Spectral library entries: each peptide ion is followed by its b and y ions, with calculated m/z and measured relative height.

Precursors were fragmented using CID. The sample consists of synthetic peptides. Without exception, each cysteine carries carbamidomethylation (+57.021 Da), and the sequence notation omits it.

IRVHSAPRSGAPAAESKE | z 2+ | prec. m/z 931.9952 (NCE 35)
m/z 270.19 I 1 <b2>
m/z 276.16 I 1 <y2>
m/z 363.19 I 1 <y3>
m/z 369.26 I 2 <b3>
m/z 492.23 I 1 <y4>
m/z 502.79 I 1 <b9 2+>
m/z 506.32 I 2 <b4>
m/z 531.30 I 1 <b10 2+>
m/z 551.78 I 1 <y11 2+>
m/z 563.27 I 1 <y5>
m/z 566.82 I 2 <b11 2+>
m/z 593.35 I 1 <b5>
m/z 600.30 I 1 <y12 2+>
m/z 615.35 I 1 <b12 2+>
m/z 634.30 I 1 <y6>
m/z 635.82 I 1 <y13 2+>
m/z 650.87 I 2 <b13 2+>
m/z 664.39 I 4 <b6>
m/z 679.34 I 1 <y14 2+>
m/z 686.38 I 3 <b14 2+>
m/z 731.36 I 4 <y7>
m/z 747.87 I 1 <y15 2+>
m/z 750.91 I 26 <b15 2+>
m/z 761.44 I 1 <b7>
m/z 794.42 I 2 <b16 2+>
m/z 797.40 I 1 <y16 2+>
m/z 802.39 I 2 <y8>
m/z 858.47 I 100 <b17 2+>
m/z 875.45 I 4 <y17 2+>
m/z 917.54 I 5 <b8>
m/z 946.45 I 1 <y10>
m/z 1004.57 I 1 <b9>
m/z 1061.60 I 1 <b10>
m/z 1102.55 I 1 <y11>
m/z 1132.63 I 2 <b11>
m/z 1199.60 I 6 <y12>
m/z 1229.69 I 1 <b12>
m/z 1270.64 I 3 <y13>
m/z 1300.72 I 1 <b13>
m/z 1357.67 I 3 <y14>
m/z 1371.76 I 1 <b14>
m/z 1494.73 I 2 <y15>
m/z 1500.80 I 1 <b15>
m/z 1587.83 I 1 <b16>
m/z 1593.80 I 4 <y16>
m/z 1715.93 I 1 <b17>

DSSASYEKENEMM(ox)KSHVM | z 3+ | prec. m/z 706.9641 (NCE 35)
m/z 203.07 I 1 <b2>
m/z 237.11 I 1 <y4 2+>
m/z 249.13 I 4 <y2>
m/z 290.10 I 1 <b3>
m/z 301.16 I 1 <y5 2+>
m/z 361.14 I 2 <b4>
m/z 374.68 I 1 <y6 2+>
m/z 386.19 I 2 <y3>
m/z 434.69 I 1 <b8 2+>
m/z 440.20 I 5 <y7 2+>
m/z 448.17 I 3 <b5>
m/z 473.22 I 5 <y4>
m/z 499.21 I 2 <b9 2+>
m/z 504.72 I 2 <y8 2+>
m/z 556.23 I 2 <b10 2+>
m/z 561.74 I 7 <y9 2+>
m/z 601.31 I 7 <y5>
m/z 611.23 I 6 <b6>
m/z 620.75 I 6 <b11 2+>
m/z 626.26 I 8 <y10 2+>
m/z 686.27 I 100 <b12 2+>
m/z 690.31 I 14 <y11 2+>
m/z 740.27 I 3 <b7>
m/z 748.35 I 9 <y6>
m/z 754.83 I 16 <y12 2+>
m/z 823.84 I 2 <b14 2+>
m/z 836.36 I 39 <y13 2+>
m/z 867.35 I 6 <b15 2+>
m/z 868.37 I 3 <b8>
m/z 879.88 I 97 <y14 2+>
m/z 915.40 I 46 <y15 2+>
m/z 935.88 I 84 <b16 2+>
m/z 958.91 I 49 <y16 2+>
m/z 985.42 I 14 <b17 2+>
m/z 997.41 I 15 <b9>
m/z 1002.43 I 1 <y17 2+>
m/z 1008.43 I 2 <y8>
m/z 1111.45 I 2 <b10>
m/z 1122.47 I 1 <y9>
m/z 1240.50 I 5 <b11>
m/z 1251.52 I 1 <y10>
m/z 1371.54 I 1 <b12>
m/z 1379.61 I 1 <y11>
m/z 1518.57 I 1 <b13>
m/z 1646.67 I 1 <b14>

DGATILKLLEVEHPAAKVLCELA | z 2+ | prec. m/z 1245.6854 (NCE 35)
m/z 345.14 I 1 <b4>
m/z 458.22 I 2 <b5>
m/z 492.21 I 1 <y4>
m/z 571.31 I 4 <b6>
m/z 577.34 I 1 <b11 2+>
m/z 605.30 I 1 <y5>
m/z 669.35 I 1 <y12 2+>
m/z 699.40 I 3 <b7>
m/z 704.36 I 1 <y6>
m/z 710.40 I 1 <b13 2+>
m/z 783.40 I 1 <y14 2+>
m/z 794.44 I 8 <b15 2+>
m/z 812.49 I 14 <b8>
m/z 829.96 I 2 <b16 2+>
m/z 832.46 I 7 <y7>
m/z 894.01 I 3 <b17 2+>
m/z 896.49 I 1 <y16 2+>
m/z 903.50 I 6 <y8>
m/z 925.57 I 10 <b9>
m/z 943.54 I 6 <b18 2+>
m/z 960.53 I 4 <y17 2+>
m/z 974.53 I 4 <y9>
m/z 1000.08 I 24 <b19 2+>
m/z 1017.08 I 5 <y18 2+>
m/z 1054.61 I 11 <b10>
m/z 1071.59 I 47 <y10>
m/z 1073.62 I 4 <y19 2+>
m/z 1080.10 I 16 <b20 2+>
m/z 1124.14 I 3 <y20 2+>
m/z 1144.62 I 36 <b21 2+>
m/z 1153.68 I 13 <b11>
m/z 1159.66 I 2 <y21 2+>
m/z 1188.17 I 40 <y22 2+>
m/z 1201.16 I 100 <b22 2+>
m/z 1208.65 I 26 <y11>
m/z 1282.73 I 11 <b12>
m/z 1337.69 I 15 <y12>
m/z 1419.78 I 47 <b13>
m/z 1436.76 I 17 <y13>
m/z 1516.84 I 2 <b14>
m/z 1565.80 I 15 <y14>
m/z 1587.87 I 6 <b15>
m/z 1658.91 I 9 <b16>
m/z 1678.88 I 14 <y15>
m/z 1787.01 I 5 <b17>
m/z 1791.97 I 11 <y16>
m/z 1886.07 I 2 <b18>
m/z 1920.06 I 5 <y17>
m/z 1999.16 I 4 <b19>

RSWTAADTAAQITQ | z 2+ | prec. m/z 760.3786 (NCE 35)
m/z 244.14 I 1 <b2>
m/z 248.12 I 26 <y2>
m/z 361.21 I 12 <y3>
m/z 430.22 I 4 <b3>
m/z 445.21 I 1 <b8 2+>
m/z 480.73 I 5 <b9 2+>
m/z 489.27 I 16 <y4>
m/z 516.25 I 9 <b10 2+>
m/z 531.27 I 7 <b4>
m/z 560.30 I 17 <y5>
m/z 580.28 I 21 <b11 2+>
m/z 602.30 I 14 <b5>
m/z 631.34 I 9 <y6>
m/z 636.82 I 49 <b12 2+>
m/z 673.34 I 29 <b6>
m/z 687.34 I 81 <b13 2+>
m/z 732.39 I 14 <y7>
m/z 788.37 I 21 <b7>
m/z 847.42 I 10 <y8>
m/z 889.42 I 19 <b8>
m/z 918.45 I 8 <y9>
m/z 960.45 I 45 <b9>
m/z 989.49 I 6 <y10>
m/z 1031.49 I 44 <b10>
m/z 1090.54 I 4 <y11>
m/z 1159.55 I 54 <b11>
m/z 1272.63 I 100 <b12>
m/z 1276.62 I 2 <y12>
m/z 1363.65 I 1 <y13>
m/z 1373.68 I 30 <b13>

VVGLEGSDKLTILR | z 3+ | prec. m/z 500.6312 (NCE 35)
m/z 175.12 I 1 <y1>
m/z 199.14 I 8 <b2>
m/z 201.15 I 1 <y3 2+>
m/z 251.67 I 1 <y4 2+>
m/z 256.17 I 1 <b3>
m/z 288.20 I 1 <y2>
m/z 308.21 I 1 <y5 2+>
m/z 369.25 I 1 <b4>
m/z 372.26 I 1 <y6 2+>
m/z 401.29 I 1 <y3>
m/z 443.24 I 1 <b9 2+>
m/z 473.29 I 1 <y8 2+>
m/z 550.30 I 1 <b11 2+>
m/z 555.31 I 1 <b6>
m/z 566.32 I 5 <y10 2+>
m/z 606.85 I 1 <b12 2+>
m/z 615.42 I 1 <y5>
m/z 622.86 I 1 <y11 2+>
m/z 642.35 I 4 <b7>
m/z 651.37 I 100 <y12 2+>
m/z 700.91 I 7 <y13 2+>
m/z 743.51 I 1 <y6>
m/z 757.37 I 1 <b8>
m/z 885.47 I 1 <b9>
m/z 998.55 I 1 <b10>
m/z 1002.59 I 1 <y9>

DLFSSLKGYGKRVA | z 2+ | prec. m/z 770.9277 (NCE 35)
m/z 229.12 I 2 <b2>
m/z 345.22 I 6 <y3>
m/z 376.19 I 6 <b3>
m/z 396.22 I 1 <b7 2+>
m/z 439.76 I 3 <y8 2+>
m/z 463.22 I 4 <b4>
m/z 473.32 I 4 <y4>
m/z 496.31 I 3 <y9 2+>
m/z 506.26 I 1 <b9 2+>
m/z 530.34 I 20 <y5>
m/z 539.82 I 9 <y10 2+>
m/z 550.25 I 3 <b5>
m/z 583.34 I 19 <y11 2+>
m/z 598.82 I 3 <b11 2+>
m/z 656.87 I 22 <y12 2+>
m/z 663.33 I 6 <b6>
m/z 676.87 I 15 <b12 2+>
m/z 693.40 I 17 <y6>
m/z 713.41 I 65 <y13 2+>
m/z 726.40 I 38 <b13 2+>
m/z 750.43 I 100 <y7>

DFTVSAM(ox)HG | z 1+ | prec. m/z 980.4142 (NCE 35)
m/z 360.13 I 10 <y3>
m/z 364.15 I 1 <b3>
m/z 431.17 I 5 <y4>
m/z 463.22 I 2 <b4>
m/z 518.20 I 31 <y5>
m/z 550.25 I 3 <b5>
m/z 617.27 I 13 <y6>
m/z 621.29 I 7 <b6>
m/z 718.32 I 20 <y7>
m/z 768.32 I 11 <b7>
m/z 865.39 I 55 <y8>
m/z 905.38 I 100 <b8>